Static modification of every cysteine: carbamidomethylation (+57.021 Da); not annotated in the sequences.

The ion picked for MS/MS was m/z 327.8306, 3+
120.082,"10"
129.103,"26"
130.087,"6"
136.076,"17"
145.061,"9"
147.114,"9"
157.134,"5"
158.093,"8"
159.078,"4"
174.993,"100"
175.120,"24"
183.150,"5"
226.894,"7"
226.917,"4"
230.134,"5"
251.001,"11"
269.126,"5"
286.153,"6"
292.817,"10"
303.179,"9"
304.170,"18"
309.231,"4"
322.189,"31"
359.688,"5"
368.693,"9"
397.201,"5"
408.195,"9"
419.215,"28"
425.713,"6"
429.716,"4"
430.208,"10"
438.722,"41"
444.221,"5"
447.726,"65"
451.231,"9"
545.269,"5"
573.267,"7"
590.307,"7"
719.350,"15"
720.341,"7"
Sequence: SGTEREFR
Estimated confidence: firm
Close rivals: none in contention
Modifications: none; Chemical formula: C40H64N14O15; Precursor mass error: +2.5 ppm; Share of listed intensity explained: 51%; Backbone bonds with an ion: 7 of 7; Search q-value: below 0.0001; Source protein: ADP/ATP translocase 3 (SLC25A6, P12236); Taxon: Homo sapiens; Order not shown by the fragments: none
Explained peaks:
120.082,"10" Imm-F
129.103,"26" ?
130.087,"6" ?
136.076,"17" ?
145.061,"9" b2
147.114,"9" ?
157.134,"5" ?
158.093,"8" y1-NH3
159.078,"4" GT internal
174.993,"100" ?
175.120,"24" y1
183.150,"5" ?
226.894,"7" ?
226.917,"4" ?
230.134,"5" ?
251.001,"11" ?
269.126,"5" ?
286.153,"6" ER internal
292.817,"10" ?
303.179,"9" ?
304.170,"18" y4 2+
309.231,"4" ?
322.189,"31" y2
359.688,"5" y5-H2O 2+
368.693,"9" y5 2+
397.201,"5" ?
408.195,"9" ?
419.215,"28" y6 2+
425.713,"6" ?
429.716,"4" ?
430.208,"10" ?
438.722,"41" y7-H2O 2+
444.221,"5" GTER internal
447.726,"65" y7 2+
451.231,"9" y3
545.269,"5" ?
573.267,"7" ?
590.307,"7" y4-NH3
719.350,"15" y5-NH3
720.341,"7" ?

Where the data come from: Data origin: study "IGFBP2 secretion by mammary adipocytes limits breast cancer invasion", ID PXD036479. Sample origin: Homo sapiens. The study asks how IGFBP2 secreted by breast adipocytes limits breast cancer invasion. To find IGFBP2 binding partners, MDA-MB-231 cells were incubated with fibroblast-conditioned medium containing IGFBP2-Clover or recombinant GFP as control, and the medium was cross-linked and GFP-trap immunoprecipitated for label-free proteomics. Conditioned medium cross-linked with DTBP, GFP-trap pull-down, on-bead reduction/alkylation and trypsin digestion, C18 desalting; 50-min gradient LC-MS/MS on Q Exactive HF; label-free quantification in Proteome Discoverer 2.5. Experimental condition: material: conditioned medium; extract: GFP-trap immunoprecipitation after DTBP cross-linking. Digest: trypsin. Instrument: Q Exactive HF; fragmentation: HCD.